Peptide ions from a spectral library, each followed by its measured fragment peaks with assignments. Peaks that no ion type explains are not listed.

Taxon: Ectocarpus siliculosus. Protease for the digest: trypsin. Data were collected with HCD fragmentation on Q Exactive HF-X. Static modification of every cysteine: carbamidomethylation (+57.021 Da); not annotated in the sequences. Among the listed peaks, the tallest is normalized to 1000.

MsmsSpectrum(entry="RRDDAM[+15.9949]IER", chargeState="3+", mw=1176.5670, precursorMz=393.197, mz=[571.3192, 526.2405, 500.2829, 417.2488, 371.8637, 304.1608, 272.1357, 214.6220, 175.1193, 158.0926, 157.1088, 112.0873, 86.0970], intensity=[34, 18, 16, 15, 245, 12, 137, 41, 1000, 148, 24, 35, 19], label=["y5-64", "b4-17", "y4-64", "y3", "parent-64^3+", "y2", "b4^2+", "b3^2+", "y1", "y1-17", "b2^2+", "R-17 immonium", "L/I immonium"])
P(correct): 98%

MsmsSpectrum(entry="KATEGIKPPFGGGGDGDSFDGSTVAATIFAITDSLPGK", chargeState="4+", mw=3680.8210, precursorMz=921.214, mz=[1426.6774, 1333.7183, 1252.0927, 1210.5830, 1139.5397, 1130.5322, 1090.0070, 1080.9940, 1048.5675, 1039.4708, 1030.9658, 995.9669, 967.4503, 901.5042, 836.3987, 830.4645, 827.3967, 792.8844, 728.4261, 717.3771, 616.3316, 600.3332, 430.2356, 414.2700, 301.1866, 283.1766], intensity=[91, 146, 300, 122, 174, 89, 149, 298, 578, 137, 123, 154, 149, 264, 218, 244, 100, 102, 92, 257, 143, 111, 148, 118, 1000, 118], label=["b30^2+", "y13", "b27-18^2+", "b26^2+", "b24^2+", "b24-18^2+", "b23^2+", "b23-18^2+", "y10", "b22^2+", "b22-17^2+", "b21^2+", "b20^2+", "y9", "b18^2+", "y8", "b18-18^2+", "b17^2+", "b7", "y7", "y6", "b6", "b4", "y4", "b3", "b3-18"])
P(correct): 99%

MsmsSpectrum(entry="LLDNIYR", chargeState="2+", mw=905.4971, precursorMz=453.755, mz=[793.4202, 680.3353, 565.3100, 451.2641, 338.1819, 321.1544, 227.1761, 199.1807, 175.1191, 136.0758, 112.0871, 86.0970], intensity=[47, 197, 85, 24, 36, 25, 49, 277, 95, 118, 33, 1000], label=["y6", "y5", "y4", "y3", "y2", "y2-17", "b2", "a2", "y1", "Y immonium", "R-17 immonium", "L/I immonium"])
P(correct): 99%

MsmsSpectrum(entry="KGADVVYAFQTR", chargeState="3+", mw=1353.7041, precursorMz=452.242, mz=[785.3936, 733.3878, 622.3307, 570.3237, 551.2935, 471.2562, 404.2255, 387.1974, 372.1883, 354.1761, 276.1696, 259.1386, 257.1612, 235.1075, 207.1128, 175.1191, 169.0977, 158.0928, 136.0758, 120.0811, 101.0716], intensity=[302, 95, 404, 312, 421, 366, 195, 58, 141, 92, 85, 45, 41, 65, 96, 210, 36, 43, 1000, 429, 51], label=["y6", "b7", "y5", "b6", "y4", "b5", "y3", "y3-17", "b4", "b4-18", "y2", "y2-17", "b3", "int(YA)", "int(YA-28)", "y1", "b2-17", "y1-17", "Y immonium", "b3-18^2+", "Q immonium"])
P(correct): 99%